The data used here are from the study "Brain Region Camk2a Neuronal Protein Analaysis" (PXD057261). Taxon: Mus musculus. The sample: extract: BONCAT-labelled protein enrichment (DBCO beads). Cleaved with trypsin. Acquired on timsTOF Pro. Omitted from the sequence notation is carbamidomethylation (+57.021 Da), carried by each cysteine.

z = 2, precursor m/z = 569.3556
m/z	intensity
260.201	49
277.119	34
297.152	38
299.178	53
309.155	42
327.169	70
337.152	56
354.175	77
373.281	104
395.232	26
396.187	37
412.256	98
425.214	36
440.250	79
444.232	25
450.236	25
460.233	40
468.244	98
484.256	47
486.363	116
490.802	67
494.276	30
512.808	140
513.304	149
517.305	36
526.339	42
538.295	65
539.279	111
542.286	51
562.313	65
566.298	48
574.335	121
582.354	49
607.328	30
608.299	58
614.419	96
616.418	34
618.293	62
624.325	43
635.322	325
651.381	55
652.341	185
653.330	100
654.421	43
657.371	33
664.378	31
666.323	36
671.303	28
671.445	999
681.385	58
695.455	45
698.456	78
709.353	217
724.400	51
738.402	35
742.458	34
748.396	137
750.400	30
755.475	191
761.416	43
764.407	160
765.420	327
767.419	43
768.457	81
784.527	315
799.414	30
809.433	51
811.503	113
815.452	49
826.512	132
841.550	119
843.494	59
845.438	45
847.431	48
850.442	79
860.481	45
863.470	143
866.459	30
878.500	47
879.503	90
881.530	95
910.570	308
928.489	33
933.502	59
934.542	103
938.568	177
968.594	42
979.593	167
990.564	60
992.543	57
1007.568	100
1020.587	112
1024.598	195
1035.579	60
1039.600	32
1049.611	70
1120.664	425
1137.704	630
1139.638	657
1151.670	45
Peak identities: [(260.20, "y2"), (297.15, "b3"), (337.15, "b4-NH3"), (354.18, "b4"), (373.28, "y3"), (412.26, "internal LGQL"), (450.24, "b5-NH3"), (486.36, "y4"), (512.81, "y10++"), (614.42, "y5"), (635.32, "b7-NH3"), (652.34, "b7"), (654.42, "y6-NH3"), (671.45, "y6"), (748.40, "b8-NH3"), (765.42, "b8"), (784.53, "y7"), (841.55, "y8"), (878.50, "b9"), (910.57, "y9"), (1024.60, "y10")]
Call: LNS[-18.0106]GLGQLILK (prob. 90%)
Calculated monoisotopic mass: 1136.6917 Da
Mass error: +4.3 ppm
Explained intensity: 36%
Bond coverage: 9 of 10
Protein: Actin-binding LIM protein 1 (Ablim1, Q8K4G5)
Taxon: Mus musculus
Observed mass: 1136.697 Da